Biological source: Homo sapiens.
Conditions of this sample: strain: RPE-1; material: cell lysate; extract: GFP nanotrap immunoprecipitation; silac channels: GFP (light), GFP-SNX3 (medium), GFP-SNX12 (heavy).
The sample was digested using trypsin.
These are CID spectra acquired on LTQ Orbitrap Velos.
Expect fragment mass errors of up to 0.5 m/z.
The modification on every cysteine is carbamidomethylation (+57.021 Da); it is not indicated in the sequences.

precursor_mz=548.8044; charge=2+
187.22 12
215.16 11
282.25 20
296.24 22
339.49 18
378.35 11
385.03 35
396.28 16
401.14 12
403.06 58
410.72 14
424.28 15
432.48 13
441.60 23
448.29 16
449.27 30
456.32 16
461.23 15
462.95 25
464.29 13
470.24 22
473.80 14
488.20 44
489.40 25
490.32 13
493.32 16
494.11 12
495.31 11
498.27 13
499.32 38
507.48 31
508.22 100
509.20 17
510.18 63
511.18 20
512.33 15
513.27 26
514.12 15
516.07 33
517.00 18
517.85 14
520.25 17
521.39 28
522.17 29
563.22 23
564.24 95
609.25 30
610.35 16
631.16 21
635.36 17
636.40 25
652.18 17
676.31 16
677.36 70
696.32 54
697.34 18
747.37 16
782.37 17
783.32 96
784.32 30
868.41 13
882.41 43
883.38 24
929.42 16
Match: LTVSSVNNPR[Label:13C(6)15N(4)]
How sure: almost certain
PTMs: a heavy SILAC label on R10; Calculated monoisotopic mass: 1095.5912 Da; Error: +2.8 ppm; Matched intensity: 30%; Cleavages seen: 7 of 9; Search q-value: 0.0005; Residues whose order the peaks leave open: L1-T2, P9-R10
Fragment assignments: y7 (783.32) | y4 (510.18) | y6 (696.32) | b5 (488.20) | y8 (882.41) | y5 (609.25) | y7 M+1 (784.32) | y8 M+1 (883.38) | b5-H2O (470.24) | y4 M+1 (511.18) | y2 (282.25) | y6 M+1 (697.34) | y3 (396.28) | b4 (401.14) | b2 (215.16)